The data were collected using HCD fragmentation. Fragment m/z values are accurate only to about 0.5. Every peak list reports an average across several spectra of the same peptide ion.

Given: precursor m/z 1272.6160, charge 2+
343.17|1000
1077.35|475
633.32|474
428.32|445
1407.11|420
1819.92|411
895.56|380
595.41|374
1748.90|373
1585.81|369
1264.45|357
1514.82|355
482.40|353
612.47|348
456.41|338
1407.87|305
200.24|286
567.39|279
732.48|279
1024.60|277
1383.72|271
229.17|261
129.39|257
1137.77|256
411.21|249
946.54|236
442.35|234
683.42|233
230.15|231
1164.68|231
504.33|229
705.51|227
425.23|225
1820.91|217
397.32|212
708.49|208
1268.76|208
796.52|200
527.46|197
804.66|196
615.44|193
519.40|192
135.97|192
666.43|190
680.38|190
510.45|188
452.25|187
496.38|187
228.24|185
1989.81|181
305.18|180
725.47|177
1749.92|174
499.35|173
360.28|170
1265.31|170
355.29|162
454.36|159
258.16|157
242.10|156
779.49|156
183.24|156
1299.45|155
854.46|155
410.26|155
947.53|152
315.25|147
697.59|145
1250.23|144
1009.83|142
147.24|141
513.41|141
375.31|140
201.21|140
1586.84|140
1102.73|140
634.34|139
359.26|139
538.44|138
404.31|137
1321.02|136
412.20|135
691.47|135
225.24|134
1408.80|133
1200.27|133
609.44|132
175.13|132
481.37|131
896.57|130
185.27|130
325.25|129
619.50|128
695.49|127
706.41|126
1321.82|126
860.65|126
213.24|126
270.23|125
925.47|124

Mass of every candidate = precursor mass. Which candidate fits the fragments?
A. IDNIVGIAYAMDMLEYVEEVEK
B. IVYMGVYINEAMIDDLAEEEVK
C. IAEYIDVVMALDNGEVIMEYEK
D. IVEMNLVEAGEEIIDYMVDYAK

IDNIVGIAYAMDMLEYVEEVEK, labeled A. Matched b and y ions by option: 22 for A, 5 for B, 4 for C and 5 for D.

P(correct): 0.99
Annotation: {"b3+": 343.17, "y5+": 633.32, "a4+": 428.32, "y15+": 1819.92, "y7+": 895.56, "b6-NH3+": 595.41, "y14+": 1748.90, "y13+": 1585.81, "y12+": 1514.82, "b6+": 612.47, "b4+": 456.41, "y6+": 732.48, "y8+": 1024.60, "y11+": 1383.72, "b2+": 229.17, "y9+": 1137.77, "y4+": 504.33, "y15+ 13C": 1820.91, "b7-NH3+": 708.49, "y10+": 1268.76, "b8+": 796.52, "a5+": 527.46, "y5-H2O+": 615.44, "b7+": 725.47, "y14+ 13C": 1749.92, "b8-NH3+": 779.49, "a3+": 315.25, "a7+": 697.59, "y1+": 147.24, "y3+": 375.31, "y13+ 13C": 1586.84, "y5+ 13C": 634.34, "b5-NH3+": 538.44, "y7+ 13C": 896.57, "b3-H2O+": 325.25}